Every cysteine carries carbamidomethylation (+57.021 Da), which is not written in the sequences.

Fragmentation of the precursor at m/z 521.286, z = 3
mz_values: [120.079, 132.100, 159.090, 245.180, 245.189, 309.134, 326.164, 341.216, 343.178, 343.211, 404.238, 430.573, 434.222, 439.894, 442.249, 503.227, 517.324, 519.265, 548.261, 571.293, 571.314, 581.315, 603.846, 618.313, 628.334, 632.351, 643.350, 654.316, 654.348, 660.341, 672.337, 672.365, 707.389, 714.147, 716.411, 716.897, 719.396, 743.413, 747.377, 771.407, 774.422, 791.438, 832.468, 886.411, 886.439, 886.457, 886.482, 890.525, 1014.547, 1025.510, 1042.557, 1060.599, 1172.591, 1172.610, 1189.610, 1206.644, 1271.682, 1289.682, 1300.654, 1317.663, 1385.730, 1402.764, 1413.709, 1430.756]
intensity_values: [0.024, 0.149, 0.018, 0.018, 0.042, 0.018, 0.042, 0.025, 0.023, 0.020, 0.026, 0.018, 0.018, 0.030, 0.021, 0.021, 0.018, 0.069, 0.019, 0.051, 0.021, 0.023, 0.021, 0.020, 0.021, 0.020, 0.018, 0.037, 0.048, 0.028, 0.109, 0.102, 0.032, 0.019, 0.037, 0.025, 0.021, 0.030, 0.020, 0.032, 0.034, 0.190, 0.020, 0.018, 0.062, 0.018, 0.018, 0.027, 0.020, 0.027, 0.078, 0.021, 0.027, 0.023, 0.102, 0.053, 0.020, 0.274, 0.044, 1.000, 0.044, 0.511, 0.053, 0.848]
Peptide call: WRVETVDRFQIL [almost certain, 99%]
Mods: none
Share of listed intensity explained: 63%
Order not shown by the fragments: W1-V3
Peak labels: 120.08 -> imm. F | 132.10 -> y1 | 159.09 -> imm. W | 245.19 -> y2 | 326.16 -> b2-NH3 | 442.25 -> b3 | 571.29 -> b4 | 654.35 -> b5-H2O | 672.34 -> b5 | 743.41 -> a6 | 771.41 -> b6 | 774.42 -> y6-NH3 | 791.44 -> y6 | 886.44 -> b7 | 890.53 -> y7 | 1014.55 -> a8 | 1025.51 -> b8-NH3 | 1042.56 -> b8 | 1172.59 -> b9-NH3 | 1189.61 -> b9 | 1300.65 -> b10-NH3 | 1317.66 -> b10 | 1413.71 -> b11-NH3 | 1430.76 -> b11

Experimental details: Organism of origin: Homo sapiens. The sample: material: citrate plasma; extract: peptides (anion exchange enrichment, C18 SPE); clinical group: SARS-CoV-2 negative control. Digestion: none; peptides measured without protease treatment. Mass spectrometer: Q Exactive Plus.